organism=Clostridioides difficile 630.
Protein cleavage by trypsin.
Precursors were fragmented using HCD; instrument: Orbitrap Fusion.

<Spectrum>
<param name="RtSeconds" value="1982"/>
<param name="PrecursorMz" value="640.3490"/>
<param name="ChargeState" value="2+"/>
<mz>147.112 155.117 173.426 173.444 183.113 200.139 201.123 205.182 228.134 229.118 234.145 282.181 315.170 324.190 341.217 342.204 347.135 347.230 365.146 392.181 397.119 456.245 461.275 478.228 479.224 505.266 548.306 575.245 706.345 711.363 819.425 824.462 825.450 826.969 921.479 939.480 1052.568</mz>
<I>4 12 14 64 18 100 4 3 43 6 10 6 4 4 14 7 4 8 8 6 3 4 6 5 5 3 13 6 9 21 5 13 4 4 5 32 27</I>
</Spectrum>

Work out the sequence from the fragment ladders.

The precursor ion (m/z 640.3490, charge 2+) has a neutral mass of 1278.683 Da.

y ions: C-terminus first, starting mass water plus a proton (19.018):
y1 147.112: +128.094 = K
y2 234.145: +87.033 = S
y3 347.230: +113.085 = L/I
y4 461.275: +114.045 = N
y5 548.306: +87.031 = S
y6 711.363: +163.057 = Y
y7 824.462: +113.099 = L/I
y8 939.480: +115.018 = D
y9 1052.568: +113.088 = L/I
What is left from the last y ion to MH+: 227.12 = a gap, perhaps A + R, or L/I + N, or Q + V

b series, N-terminal residue first, counted from a proton (1.007):
b2 228.134: +227.127 = a gap, perhaps A + R, or L/I + N, or Q + V
b3 341.217: +113.083 = L/I
b4 456.245: +115.028 = D
b 819.425: +363.180 = an open gap

These singly charged ions give only part of the sequence: {227.127}LDLYSNLSK. Leu and Ile weigh the same, so both are written L.

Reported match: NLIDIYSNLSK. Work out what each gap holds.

NL weighs 227.127, for the gap of 227.127.
The peptide's calculated mass is 1278.682 Da.

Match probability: 0.99
Peaks accounted for:
mz,ion
147.112,y1
183.113,internal LS-H2O
200.139,a2
201.123,internal LS
228.134,b2
229.118,internal ID
234.145,y2
324.190,b3-NH3
341.217,b3
342.204,internal LID
347.135,internal YSN-H2O
347.230,y3
365.146,internal YSN
392.181,internal DIY
456.245,b4
461.275,y4
478.228,internal IYSN
505.266,internal IDIY
548.306,y5
711.363,y6
819.425,b7
824.462,y7
921.479,y8-H2O
939.480,y8
1052.568,y9